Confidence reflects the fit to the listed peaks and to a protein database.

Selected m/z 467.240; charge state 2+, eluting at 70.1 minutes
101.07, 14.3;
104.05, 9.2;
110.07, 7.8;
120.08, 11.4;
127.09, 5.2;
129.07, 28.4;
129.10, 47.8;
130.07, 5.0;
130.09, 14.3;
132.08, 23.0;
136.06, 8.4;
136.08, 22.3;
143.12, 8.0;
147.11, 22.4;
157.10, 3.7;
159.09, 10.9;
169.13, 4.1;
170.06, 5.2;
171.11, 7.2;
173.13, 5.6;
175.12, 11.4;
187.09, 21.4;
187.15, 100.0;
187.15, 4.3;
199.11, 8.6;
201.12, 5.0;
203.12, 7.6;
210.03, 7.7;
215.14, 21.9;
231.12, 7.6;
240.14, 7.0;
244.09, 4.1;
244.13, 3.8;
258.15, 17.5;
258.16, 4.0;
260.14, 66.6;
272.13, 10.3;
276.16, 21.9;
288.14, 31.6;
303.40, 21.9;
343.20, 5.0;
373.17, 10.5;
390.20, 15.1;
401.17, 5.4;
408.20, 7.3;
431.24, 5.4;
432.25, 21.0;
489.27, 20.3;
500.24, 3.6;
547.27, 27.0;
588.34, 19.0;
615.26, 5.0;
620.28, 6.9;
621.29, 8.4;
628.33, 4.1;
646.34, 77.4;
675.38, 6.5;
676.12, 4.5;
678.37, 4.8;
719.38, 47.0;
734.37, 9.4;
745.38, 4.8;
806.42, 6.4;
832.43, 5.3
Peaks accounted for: y1 (147.11); y2 (276.16); y4 (432.25); y5 (547.27); y6 (646.34); y7 (832.43); b2 (288.14); y1-H2O (129.10); y1-NH3 (130.09); y2-H2O (258.15); y6-H2O (628.33); y7-NH3²⁺ (408.20); a2 (260.14); internal-VN[Deamidated]G (272.13); internal-N[Deamidated]GVE (401.17); imm(W) (159.09)
Proposed peptide: TWVN[Deamidated]GVEK (confidence 99%)
Formula: C42H64N10O14 | Calculated monoisotopic mass: 932.4603 Da | Taxon: Drosophila melanogaster | Precursor neutral mass: 932.465 Da | Residues whose order the peaks leave open: G5-V6

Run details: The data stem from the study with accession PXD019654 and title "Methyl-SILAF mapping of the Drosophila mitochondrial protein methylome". Material from Drosophila melanogaster was analysed. Peptides were produced with trypsin as the protease. Fragmentation by HCD.